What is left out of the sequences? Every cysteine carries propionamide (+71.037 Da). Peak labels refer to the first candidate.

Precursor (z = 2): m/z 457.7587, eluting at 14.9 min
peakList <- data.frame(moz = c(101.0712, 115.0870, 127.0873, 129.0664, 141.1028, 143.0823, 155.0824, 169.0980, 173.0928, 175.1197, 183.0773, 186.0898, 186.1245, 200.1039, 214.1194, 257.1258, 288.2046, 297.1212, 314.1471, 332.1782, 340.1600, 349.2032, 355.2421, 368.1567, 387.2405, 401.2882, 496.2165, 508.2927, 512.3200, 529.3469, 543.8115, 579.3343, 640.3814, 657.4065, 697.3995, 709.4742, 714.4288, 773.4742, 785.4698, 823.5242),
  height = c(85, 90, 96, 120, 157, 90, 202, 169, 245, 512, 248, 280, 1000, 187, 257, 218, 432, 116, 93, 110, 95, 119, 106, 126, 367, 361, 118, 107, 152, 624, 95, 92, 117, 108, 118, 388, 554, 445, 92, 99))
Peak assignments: 175.1197 y1+, 288.2046 y2+, 401.2882 y3+, 529.3469 y4+, 657.4065 y5+, 714.4288 y6+, 785.4698 y7+, 512.3200 y4-NH3+, 640.3814 y5-NH3+, 697.3995 y6-NH3+, 349.2032 y6-NH3++, 183.0773 b2-H2O+, 368.1567 b4-H2O+, 496.2165 b5-H2O+, 173.0928 a2+, 129.0664 AG internal, 186.0898 GQ internal, 257.1258 QQ internal, 314.1471 GQQ internal, 101.0712 imm Q
Leading candidate: EAGQQILR (confidence 0.99)
PTMs: none | Elemental formula: C38H67N13O13 | Calculated monoisotopic mass: 913.4981 Da | Explained intensity: 53% | Cleavages seen: 7 of 7 | Protein: Adenylosuccinate lyase (SAMN02745219_02436, A0A1M6IVM6) | Residues the ladder does not order: none

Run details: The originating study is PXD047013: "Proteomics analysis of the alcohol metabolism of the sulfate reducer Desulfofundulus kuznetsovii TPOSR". Sample organism: Desulfofundulus sp. TPOSR. Experimental condition: strain: TPOSR (DSM 110707); genome: GCF_011393055.1; material: cells; treatment: lactate (20 mM) as electron donor; time: mid-exponential phase. The enzyme used for digestion was trypsin. Instrument = Orbitrap Exploris 480; fragmentation = HCD.